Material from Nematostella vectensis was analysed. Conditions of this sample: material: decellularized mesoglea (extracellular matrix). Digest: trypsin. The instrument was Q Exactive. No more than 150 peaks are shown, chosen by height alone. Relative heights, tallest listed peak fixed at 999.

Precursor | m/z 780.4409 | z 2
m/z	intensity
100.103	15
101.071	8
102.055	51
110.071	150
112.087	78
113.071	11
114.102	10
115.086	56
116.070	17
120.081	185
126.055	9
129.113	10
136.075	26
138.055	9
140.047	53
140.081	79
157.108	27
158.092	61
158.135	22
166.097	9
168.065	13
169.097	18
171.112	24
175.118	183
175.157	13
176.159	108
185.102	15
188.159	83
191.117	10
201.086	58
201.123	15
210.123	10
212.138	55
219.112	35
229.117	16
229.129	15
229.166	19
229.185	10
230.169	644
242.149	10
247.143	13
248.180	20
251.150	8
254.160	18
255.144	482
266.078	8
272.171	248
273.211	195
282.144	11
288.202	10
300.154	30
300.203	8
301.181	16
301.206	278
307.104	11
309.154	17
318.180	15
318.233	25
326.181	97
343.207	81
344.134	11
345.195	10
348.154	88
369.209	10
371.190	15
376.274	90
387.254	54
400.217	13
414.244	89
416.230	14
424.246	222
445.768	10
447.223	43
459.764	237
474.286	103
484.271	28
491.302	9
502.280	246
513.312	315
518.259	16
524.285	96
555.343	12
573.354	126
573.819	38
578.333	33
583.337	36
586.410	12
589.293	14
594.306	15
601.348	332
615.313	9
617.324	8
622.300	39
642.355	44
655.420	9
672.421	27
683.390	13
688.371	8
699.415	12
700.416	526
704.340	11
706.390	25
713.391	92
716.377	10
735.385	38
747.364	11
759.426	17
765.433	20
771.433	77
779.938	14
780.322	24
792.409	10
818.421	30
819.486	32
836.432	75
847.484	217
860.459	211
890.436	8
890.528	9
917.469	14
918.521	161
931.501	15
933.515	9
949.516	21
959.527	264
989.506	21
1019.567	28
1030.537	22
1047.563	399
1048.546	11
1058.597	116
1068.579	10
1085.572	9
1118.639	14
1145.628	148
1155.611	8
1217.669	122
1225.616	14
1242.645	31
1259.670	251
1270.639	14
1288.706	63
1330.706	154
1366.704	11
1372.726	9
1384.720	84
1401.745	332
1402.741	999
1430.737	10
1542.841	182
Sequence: [TMT6plex]-ANSVVFAEVAAPR
Probability: 99%
Other candidates: none
Modified residues: a TMT 6/10/11-plex tag on the N-terminus
Formula: C67[13C]4H115N18[15N]O20
Mass error: +0.1 ppm
Share of listed intensity explained: 64%
Bonds covered: 12 of 12
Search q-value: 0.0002
From protein: K Homology domain-containing protein (NEMVEDRAFT_v1g211503, A7SFJ6)
Position in protein: 340-352
Protein's organism: Nematostella vectensis
Precursor neutral mass: 1558.867 Da
Stretches of unproven order: none
Peak assignments: 175.118 y1 | 272.171 y2 | 343.207 y3 | 414.244 y4 | 513.312 y5 | 642.355 y6 | 713.391 y7 | 860.459 y8 | 959.527 y9 | 1058.597 y10 | 1145.628 y11 | 1259.670 y12 | 301.206 b1 | 502.280 b3 | 601.348 b4 | 700.416 b5 | 847.484 b6 | 918.521 b7 | 1047.563 b8 | 1217.669 b10 | 1288.706 b11 | 157.108 y1-H2O | 158.092 y1-NH3 | 254.160 y2-H2O | 255.144 y2-NH3 | 326.181 y3-NH3 | 1242.645 y12-NH3 | 484.271 b3-H2O | 583.337 b4-H2O | 683.390 b5-NH3 | 1030.537 b8-NH3 | 273.211 a1 | 387.254 a2 | 474.286 a3 | 573.354 a4 | 672.421 a5 | 819.486 a6 | 890.528 a7 | 1019.567 a8 | 771.433 precursor-H2O(2+) | 169.097 AP internal | 171.112 VA internal | 191.117 FA-CO internal | 201.086 AE internal | 201.123 EV-CO internal | 219.112 FA internal | 229.117 EV internal | 242.149 VAA internal | 247.143 VF internal | 282.144 AEV-H2O internal | 300.154 AEV internal | 318.180 VFA internal | 348.154 FAE internal | 371.190 AEVA internal | 400.217 NSVV internal | 447.223 VFAE internal | 102.055 E immonium | 112.087 R-NH3 immonium | 120.081 F immonium | 129.113 R immonium | 230.169 tag ion